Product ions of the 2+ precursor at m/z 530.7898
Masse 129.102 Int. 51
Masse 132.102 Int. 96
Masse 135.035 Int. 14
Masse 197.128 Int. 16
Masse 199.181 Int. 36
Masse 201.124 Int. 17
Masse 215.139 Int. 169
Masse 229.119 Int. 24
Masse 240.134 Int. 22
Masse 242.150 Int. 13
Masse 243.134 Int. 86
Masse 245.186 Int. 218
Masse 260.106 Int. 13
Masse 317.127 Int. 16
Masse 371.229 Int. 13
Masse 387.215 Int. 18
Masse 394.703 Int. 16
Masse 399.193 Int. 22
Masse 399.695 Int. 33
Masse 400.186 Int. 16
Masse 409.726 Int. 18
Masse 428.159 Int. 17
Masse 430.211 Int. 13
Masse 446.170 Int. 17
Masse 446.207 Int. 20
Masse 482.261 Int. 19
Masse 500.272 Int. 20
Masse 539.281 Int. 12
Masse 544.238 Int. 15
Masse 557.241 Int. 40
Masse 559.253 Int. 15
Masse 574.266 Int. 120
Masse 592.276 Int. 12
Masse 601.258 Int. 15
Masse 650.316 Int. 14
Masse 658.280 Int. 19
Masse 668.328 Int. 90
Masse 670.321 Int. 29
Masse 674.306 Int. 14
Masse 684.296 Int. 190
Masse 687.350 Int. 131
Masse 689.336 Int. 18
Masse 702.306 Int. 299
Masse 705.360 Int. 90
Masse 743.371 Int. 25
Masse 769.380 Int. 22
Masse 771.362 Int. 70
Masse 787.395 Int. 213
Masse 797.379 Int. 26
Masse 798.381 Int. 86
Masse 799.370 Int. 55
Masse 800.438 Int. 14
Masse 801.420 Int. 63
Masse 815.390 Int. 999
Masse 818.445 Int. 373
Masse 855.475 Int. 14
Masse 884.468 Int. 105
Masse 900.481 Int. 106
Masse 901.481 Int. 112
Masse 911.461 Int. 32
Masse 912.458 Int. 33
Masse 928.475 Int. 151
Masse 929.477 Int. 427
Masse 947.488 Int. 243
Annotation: 132.102 [y1 +I] | 245.186 [y2 +L] | 818.445 [y7] | 409.726 [y7++] | 947.488 [y8 +E] | 243.134 [b2 +IE] | 371.229 [b3 +K] | 500.272 [b4 +E] | 929.477 [b8] | 800.438 [y7-H2O] | 801.420 [y7-NH3] | 482.261 [b4-H2O] | 539.281 [b5-H2O] | 670.321 [b6-H2O] | 798.381 [b7-H2O] | 799.370 [b7-NH3] | 399.695 [b7-H2O++] | 400.186 [b7-NH3++] | 911.461 [b8-H2O] | 912.458 [b8-NH3] | 215.139 [a2] | 901.481 [a8] | 317.127 [int. GMQ] | 430.211 [int. GMQL] | 446.170 [int. EGMQ] | 446.207 [int. KEGM]
Sequences that fit:
- IEKEGMQLI: high
Intensity explained: 42% | From protein: Spectrin beta chain, non-erythrocytic 1 (SPTBN1, Q01082) | Residues whose order the peaks leave open: G5-Q7
Probable co-eluting peptide: REEEGTLII (2+, m/z 530.29): 544.238 [b4] | 601.258 [b5] | 702.306 [b6] | 815.390 [b7] | 928.475 [b8]

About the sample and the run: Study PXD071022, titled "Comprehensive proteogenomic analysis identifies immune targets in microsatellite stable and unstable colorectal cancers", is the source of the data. Organism of origin: Homo sapiens. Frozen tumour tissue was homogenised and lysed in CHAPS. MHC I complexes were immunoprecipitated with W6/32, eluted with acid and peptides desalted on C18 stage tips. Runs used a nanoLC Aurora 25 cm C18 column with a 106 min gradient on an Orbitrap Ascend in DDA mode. The sample: material: primary tumor tissue (large intestine); clinical group: mucinous adenocarcinoma; extract: HLA class I peptides (W6/32 immunoprecipitation). The peptides went into the measurement without being digested by a protease. What were the spectra measured on? Orbitrap Ascend.